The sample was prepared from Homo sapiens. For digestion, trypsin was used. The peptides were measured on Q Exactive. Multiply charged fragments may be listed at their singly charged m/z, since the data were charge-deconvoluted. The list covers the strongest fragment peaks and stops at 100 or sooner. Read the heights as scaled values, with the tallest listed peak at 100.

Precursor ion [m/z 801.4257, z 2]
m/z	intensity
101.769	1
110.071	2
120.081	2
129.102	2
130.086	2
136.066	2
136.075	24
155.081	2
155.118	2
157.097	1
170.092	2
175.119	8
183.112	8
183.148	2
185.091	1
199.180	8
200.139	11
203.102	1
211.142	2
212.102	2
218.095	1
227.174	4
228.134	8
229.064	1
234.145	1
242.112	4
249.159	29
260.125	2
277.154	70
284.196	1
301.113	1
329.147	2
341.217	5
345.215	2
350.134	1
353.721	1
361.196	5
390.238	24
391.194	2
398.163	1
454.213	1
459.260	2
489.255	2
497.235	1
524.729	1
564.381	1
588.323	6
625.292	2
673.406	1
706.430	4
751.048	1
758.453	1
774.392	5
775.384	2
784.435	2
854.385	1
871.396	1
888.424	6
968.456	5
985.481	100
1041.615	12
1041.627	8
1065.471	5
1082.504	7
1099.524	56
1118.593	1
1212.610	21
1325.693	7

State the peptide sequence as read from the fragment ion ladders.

Taking the precursor at m/z 801.4257 with its charge of 2+, we get a neutral mass of 1600.837 Da.

y ions: C-terminus first, starting mass water plus a proton (19.018):
y1 175.119: +156.101 = R
y2 361.196: +186.077 = W
y3 489.255: +128.059 = Q
y4 588.323: +99.068 = V
y 774.392: +186.069 = a gap that may be W, or A + D, or E + G (this step gives no order)
y 888.424: +114.032 = N
y 985.481: +97.057 = P
y 1099.524: +114.043 = N
y 1212.610: +113.086 = L/I
y 1325.693: +113.083 = L/I
Between the last y ion and the whole peptide (MH+): 276.15 = a gap that may be L/I + Y (this step gives no order)

b series, N-terminal residue first, counted from a proton (1.007):
b2 277.154: +276.147 = a gap that may be L/I + Y (this step gives no order)
b3 390.238: +113.084 = L/I

These steps get as far as [276.147 Da]LLNPN[186.069 Da]VQWR, leaving the gaps open. Any L could be I.

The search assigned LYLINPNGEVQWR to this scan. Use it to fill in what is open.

- LY: calculated 276.147, observed 276.147
- GE: calculated 186.064, observed 186.069
Its calculated mass is 1600.836 Da, and the precursor gives 1600.837.

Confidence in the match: confident
Interpreted peaks: Y immonium at 136.08 | y1 at 175.12 | int. LI-28 at 199.18 | int. IN-28 at 200.14 | int. NP at 212.10 | int. LI at 227.17 | int. IN at 228.13 | a2 at 249.16 | b2 at 277.15 | int. NGE at 301.11 | int. LIN at 341.22 | y2 at 361.20 | b3 at 390.24 | int. PNGE at 398.16 | y3 at 489.26 | int. PNGEV at 497.24 | y4 at 588.32 | int. PNGEVQ at 625.29 | y6 at 774.39 | y7-17 at 871.40 | y7 at 888.42 | y8-17 at 968.46 | y8 at 985.48 | y9-17 at 1082.50 | y9 at 1099.52 | y10 at 1212.61 | y11 at 1325.69